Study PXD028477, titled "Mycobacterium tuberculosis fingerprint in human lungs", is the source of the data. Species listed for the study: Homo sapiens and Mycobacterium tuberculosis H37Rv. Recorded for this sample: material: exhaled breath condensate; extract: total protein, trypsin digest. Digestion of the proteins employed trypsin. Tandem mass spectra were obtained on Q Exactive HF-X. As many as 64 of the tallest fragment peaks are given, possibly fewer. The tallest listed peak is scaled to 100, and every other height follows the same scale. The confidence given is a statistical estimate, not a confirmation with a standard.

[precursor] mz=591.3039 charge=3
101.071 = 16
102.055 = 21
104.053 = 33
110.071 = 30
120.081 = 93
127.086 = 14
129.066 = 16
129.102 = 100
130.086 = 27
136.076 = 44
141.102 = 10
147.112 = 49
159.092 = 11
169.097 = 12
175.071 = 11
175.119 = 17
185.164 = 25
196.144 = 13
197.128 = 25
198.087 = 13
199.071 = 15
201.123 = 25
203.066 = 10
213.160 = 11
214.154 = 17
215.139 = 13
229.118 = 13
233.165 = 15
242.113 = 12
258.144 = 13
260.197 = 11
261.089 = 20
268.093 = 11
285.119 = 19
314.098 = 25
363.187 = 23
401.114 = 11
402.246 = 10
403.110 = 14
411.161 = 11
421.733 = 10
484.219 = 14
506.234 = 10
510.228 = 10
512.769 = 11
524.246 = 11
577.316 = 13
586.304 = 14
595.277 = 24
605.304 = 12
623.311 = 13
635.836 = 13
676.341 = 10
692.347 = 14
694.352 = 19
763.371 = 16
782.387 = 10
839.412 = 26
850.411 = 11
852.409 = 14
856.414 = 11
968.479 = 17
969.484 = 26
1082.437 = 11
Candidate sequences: {"QLMEVFK(+57.02)FDTISEK": "90%"}
Modified residues: carbamidomethylation on K7
Chemical formula: C80H126N18O25S
Precursor mass error: +2.1 ppm
Backbone bonds with an ion: 8 of 13
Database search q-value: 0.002
Residues the ladder does not order: Q1-E4, T10-I11, S12-E13
Peak identities: {"101.071": "a1", "102.055": "immonium E", "104.053": "immonium M", "120.081": "immonium F", "129.102": "y1-H2O", "130.086": "y1-NH3", "147.112": "y1", "214.154": "a2", "258.144": "y2-H2O", "363.187": "y3", "484.219": "b4-H2O", "512.769": "y8²⁺", "577.316": "y5", "586.304": "y9²⁺", "635.836": "y10²⁺", "692.347": "y6", "839.412": "y7"}